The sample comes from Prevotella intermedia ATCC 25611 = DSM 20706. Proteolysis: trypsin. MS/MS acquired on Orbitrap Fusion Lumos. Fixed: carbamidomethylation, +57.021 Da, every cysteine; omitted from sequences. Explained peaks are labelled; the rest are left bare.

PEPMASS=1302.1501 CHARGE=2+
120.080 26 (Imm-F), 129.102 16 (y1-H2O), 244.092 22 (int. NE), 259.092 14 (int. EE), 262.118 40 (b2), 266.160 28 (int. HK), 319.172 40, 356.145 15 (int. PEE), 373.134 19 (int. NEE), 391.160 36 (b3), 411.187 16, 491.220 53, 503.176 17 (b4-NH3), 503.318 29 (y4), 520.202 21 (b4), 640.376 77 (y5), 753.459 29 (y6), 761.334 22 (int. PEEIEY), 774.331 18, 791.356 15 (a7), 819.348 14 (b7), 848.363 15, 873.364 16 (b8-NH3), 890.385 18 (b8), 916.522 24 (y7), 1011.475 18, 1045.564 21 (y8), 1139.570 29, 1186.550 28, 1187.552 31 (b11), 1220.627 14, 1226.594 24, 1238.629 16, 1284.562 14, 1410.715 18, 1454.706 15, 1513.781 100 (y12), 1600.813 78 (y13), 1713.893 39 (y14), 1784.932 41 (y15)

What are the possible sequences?
FNEEEGLALSPEEIEYLHKVEK (prob. 99%)

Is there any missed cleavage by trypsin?
Cleavage was missed after K19, for a total of 1.

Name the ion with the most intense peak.
The ion y12 accounts for m/z 1513.781: the last 12 residues (PEEIEYLHKVEK), charge 1+.

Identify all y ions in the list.
y4, y5, y6, y7, y8, y12, y13, y14 and y15.